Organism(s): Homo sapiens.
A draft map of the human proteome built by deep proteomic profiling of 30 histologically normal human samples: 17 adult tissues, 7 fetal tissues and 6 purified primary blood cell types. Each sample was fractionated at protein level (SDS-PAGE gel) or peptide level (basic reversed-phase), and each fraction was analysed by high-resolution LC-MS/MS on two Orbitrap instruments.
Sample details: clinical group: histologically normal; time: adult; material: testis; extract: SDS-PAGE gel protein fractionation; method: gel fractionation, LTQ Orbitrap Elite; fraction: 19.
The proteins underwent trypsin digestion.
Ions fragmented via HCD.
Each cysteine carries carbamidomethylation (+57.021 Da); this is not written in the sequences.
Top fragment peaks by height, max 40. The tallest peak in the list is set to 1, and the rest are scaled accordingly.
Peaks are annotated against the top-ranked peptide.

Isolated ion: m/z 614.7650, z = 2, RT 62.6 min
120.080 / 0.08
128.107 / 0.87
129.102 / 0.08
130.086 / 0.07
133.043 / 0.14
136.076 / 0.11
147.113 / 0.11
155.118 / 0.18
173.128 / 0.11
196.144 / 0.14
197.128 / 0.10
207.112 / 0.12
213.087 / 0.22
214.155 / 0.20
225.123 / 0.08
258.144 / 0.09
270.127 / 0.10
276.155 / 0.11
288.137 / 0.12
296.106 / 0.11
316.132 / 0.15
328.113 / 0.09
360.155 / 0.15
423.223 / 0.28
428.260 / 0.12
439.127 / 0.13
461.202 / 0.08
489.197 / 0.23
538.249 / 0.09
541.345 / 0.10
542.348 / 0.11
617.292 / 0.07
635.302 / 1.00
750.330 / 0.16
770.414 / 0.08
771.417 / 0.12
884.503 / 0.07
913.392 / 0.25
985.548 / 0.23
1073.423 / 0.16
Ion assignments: y1 +K = 147.113, y2 +E = 276.155, y3 +F = 423.223, y4 +D = 538.249, y5 +P = 635.302, y6 +D = 750.330, y7 +Y = 913.392, y8 +C = 1073.423, b2 +[Acetyl]-LC = 316.132, y1-H2O = 129.102, y1-NH3 = 130.086, y2-H2O = 258.144, y5-H2O = 617.292, a1 = 128.107, a2 = 288.137, internal DP = 213.087, internal DPD = 328.113, internal PDF = 360.155, internal CYD = 439.127, internal PDFE = 489.197, imm F = 120.080, imm C(cam) = 133.043, imm Y = 136.076
Rank 1: [Acetyl]-LCYDPDFEK, confident
Calculated mass: 1227.5118 Da
Matched intensity: 70%
Bonds covered: 8 of 8
Observed mass: 1227.515 Da
Order taken from the database: none